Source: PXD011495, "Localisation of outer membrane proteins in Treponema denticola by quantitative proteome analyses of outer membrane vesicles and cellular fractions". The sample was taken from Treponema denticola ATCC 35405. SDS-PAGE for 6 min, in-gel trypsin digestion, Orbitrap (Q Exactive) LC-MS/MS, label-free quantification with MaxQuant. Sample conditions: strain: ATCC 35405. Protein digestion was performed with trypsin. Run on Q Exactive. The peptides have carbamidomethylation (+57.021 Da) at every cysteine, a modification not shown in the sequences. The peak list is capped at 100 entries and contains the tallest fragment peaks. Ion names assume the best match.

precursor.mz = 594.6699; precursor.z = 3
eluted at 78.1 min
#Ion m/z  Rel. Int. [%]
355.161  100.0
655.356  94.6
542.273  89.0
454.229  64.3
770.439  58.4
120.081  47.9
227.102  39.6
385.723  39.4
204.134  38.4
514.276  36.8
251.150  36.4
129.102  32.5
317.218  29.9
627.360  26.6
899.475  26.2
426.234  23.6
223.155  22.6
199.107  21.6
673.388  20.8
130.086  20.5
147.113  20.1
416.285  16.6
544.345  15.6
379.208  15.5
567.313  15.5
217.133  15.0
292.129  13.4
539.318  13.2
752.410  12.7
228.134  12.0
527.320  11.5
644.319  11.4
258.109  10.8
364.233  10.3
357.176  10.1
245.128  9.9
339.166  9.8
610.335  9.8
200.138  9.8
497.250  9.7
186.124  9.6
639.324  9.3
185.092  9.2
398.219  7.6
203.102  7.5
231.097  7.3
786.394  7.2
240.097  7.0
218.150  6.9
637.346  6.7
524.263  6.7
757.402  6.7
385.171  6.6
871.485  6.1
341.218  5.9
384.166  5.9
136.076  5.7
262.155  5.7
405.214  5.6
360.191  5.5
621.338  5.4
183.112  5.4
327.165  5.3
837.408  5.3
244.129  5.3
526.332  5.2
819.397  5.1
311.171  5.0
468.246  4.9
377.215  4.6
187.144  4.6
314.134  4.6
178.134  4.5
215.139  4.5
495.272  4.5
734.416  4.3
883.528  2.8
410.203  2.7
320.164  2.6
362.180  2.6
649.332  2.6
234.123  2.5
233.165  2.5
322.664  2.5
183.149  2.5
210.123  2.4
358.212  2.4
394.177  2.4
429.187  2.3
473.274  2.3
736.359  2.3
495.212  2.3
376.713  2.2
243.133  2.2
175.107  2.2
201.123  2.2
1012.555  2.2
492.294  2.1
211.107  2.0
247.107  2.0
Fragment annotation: y1 147.113 | y2 204.134 | y3 317.218 | y4 416.285 | y5 544.345 | y6 673.388 | y7 770.439 | y7++ 385.723 | y8 883.528 | b3 292.129 | b4 405.214 | b5 542.273 | b6 655.356 | b7 752.410 | b8 899.475 | b9 1012.555 | y1-H2O 129.102 | y1-NH3 130.086 | y2-H2O 186.124 | y5-NH3 527.320 | y7-NH3++ 377.215 | b5-H2O 524.263 | b6-H2O 637.346 | a5 514.276 | a6 627.360 | a8 871.485 | internal-PE-CO 199.107 | internal-QV-CO 200.138 | internal-PF-CO 217.133 | internal-IH-CO 223.155 | internal-PE 227.102 | internal-QV 228.134 | internal-EQ-H2O 240.097 | internal-PF 245.128 | internal-IH 251.150 | internal-EQ 258.109 | internal-EQV-H2O 339.166 | internal-QVI 341.218 | internal-PEQ 355.161 | internal-EQV 357.176 | internal-IPF 358.212 | internal-IHI 364.233 | internal-FIH 398.219 | internal-PEQV 454.229 | internal-LPEQ 468.246 | internal-HIPF 495.272 | internal-PEQVI 567.313 | F immonium 120.081
Assignment: SGFIHIPFLPEQVIGK (almost certain, 99%)
Formula: C86H132N20O21; Theoretical neutral mass: 1780.9876 Da; Error: +0.2 ppm; Explained intensity: 80%; Cleavages seen: 13 of 15; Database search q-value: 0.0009; Neutral mass: 1780.988 Da; Stretches of unproven order: S1-F3